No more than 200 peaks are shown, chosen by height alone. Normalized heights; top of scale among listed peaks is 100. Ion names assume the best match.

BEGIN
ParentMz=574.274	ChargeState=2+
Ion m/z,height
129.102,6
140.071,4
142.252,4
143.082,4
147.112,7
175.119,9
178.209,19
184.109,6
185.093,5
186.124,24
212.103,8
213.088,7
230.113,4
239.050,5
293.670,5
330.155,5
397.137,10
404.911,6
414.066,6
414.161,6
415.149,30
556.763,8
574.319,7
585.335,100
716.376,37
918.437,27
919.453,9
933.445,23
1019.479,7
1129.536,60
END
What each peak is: 175.119 (y1); 212.103 (b2-18); 213.088 (b2-17); 230.113 (b2); 414.161 (b4-18); 415.149 (b4-17); 585.335 (y5); 716.376 (y6); 918.437 (y8); 1019.479 (y9)
Candidate peptides:
1. QTSDMPEALR	99%
Modifications: none
Chemical formula: C46H78N14O18S
Share of listed intensity explained: 51%
Bond coverage: 5 of 9
Source protein: Inositol 1,4,5-trisphosphate receptor (LOC113498357, A0A7E5W0L4)
Location: 1369-1378
Order taken from the database: S3-D4, P6-L9

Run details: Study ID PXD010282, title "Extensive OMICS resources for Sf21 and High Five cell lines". Organisms in this study: Spodoptera frugiperda and Trichoplusia ni. Protein cleavage by trypsin. Note that fragments of known charge are reported as if singly charged.